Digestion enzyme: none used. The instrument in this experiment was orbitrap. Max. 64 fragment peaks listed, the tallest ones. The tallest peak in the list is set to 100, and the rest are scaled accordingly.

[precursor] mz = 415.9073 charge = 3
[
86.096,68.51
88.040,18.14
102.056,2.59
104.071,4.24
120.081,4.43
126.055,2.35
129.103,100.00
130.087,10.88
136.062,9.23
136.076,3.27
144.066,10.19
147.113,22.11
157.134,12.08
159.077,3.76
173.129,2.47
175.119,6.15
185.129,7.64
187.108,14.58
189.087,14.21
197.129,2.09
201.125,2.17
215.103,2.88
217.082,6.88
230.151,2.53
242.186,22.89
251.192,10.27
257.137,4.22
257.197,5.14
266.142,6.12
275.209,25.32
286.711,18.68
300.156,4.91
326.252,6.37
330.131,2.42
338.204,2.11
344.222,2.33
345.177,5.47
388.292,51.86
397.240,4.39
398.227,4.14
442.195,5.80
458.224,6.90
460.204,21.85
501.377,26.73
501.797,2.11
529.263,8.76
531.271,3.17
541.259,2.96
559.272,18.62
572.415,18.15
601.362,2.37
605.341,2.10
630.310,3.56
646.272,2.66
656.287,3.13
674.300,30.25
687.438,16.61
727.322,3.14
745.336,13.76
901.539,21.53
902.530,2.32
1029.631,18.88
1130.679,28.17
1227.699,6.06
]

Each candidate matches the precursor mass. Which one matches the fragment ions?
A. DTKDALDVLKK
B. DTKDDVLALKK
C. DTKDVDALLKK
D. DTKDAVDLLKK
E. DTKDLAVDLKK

C
b and y ions matched: 9 for A, 12 for B, 18 for C, 13 for D and 9 for E.

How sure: 0.99
Labelled peaks: 147.113 -> y1; 275.209 -> y2; 388.292 -> y3; 501.377 -> y4; 251.192 -> y4 2+; 572.415 -> y5; 286.711 -> y5 2+; 687.438 -> y6; 344.222 -> y6 2+; 901.539 -> y8; 1029.631 -> y9; 1130.679 -> y10; 217.082 -> b2; 345.177 -> b3; 460.204 -> b4; 559.272 -> b5; 674.300 -> b6; 745.336 -> b7; 129.103 -> y1-H2O; 130.087 -> y1-NH3; 257.197 -> y2-H2O; 442.195 -> b4-H2O; 541.259 -> b5-H2O; 656.287 -> b6-H2O; 727.322 -> b7-H2O; 88.040 -> a1; 189.087 -> a2; 157.134 -> int(AL-CO); 185.129 -> int(AL); 187.108 -> int(DV-CO); 215.103 -> int(DV); 230.151 -> int(TK); 242.186 -> int(LK); 300.156 -> int(DAL); 330.131 -> int(DVD); 458.224 -> int(KDVD); 86.096 -> imm(L/I)